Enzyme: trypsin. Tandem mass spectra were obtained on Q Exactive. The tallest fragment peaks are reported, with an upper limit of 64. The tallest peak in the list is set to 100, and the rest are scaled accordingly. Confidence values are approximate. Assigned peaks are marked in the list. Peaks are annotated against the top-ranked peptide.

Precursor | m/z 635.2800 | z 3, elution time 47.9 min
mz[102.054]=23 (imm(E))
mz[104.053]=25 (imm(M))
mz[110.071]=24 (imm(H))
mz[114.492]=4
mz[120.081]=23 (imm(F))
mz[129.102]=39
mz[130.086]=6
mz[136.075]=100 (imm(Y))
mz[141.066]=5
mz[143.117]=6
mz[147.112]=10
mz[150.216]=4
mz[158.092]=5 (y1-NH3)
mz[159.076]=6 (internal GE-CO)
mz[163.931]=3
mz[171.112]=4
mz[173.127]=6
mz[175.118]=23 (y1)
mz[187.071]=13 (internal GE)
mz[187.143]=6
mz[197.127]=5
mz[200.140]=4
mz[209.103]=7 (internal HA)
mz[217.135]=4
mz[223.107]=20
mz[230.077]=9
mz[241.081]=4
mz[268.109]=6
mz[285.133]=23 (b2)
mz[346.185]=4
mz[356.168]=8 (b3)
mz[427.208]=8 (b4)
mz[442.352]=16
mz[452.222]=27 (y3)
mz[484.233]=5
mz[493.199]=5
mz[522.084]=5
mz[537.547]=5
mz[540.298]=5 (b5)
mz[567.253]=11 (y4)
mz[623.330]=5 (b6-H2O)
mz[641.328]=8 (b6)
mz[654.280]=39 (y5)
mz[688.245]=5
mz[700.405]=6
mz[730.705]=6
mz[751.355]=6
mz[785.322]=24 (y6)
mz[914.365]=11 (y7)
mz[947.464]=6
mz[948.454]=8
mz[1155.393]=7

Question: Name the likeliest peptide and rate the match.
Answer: FHAALTYGEEMSDYNR (prob. 0.99)

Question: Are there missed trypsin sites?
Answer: No site was missed.

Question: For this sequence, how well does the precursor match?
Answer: Taking 635.2808 as the calculated m/z, the error equals -1.3 ppm.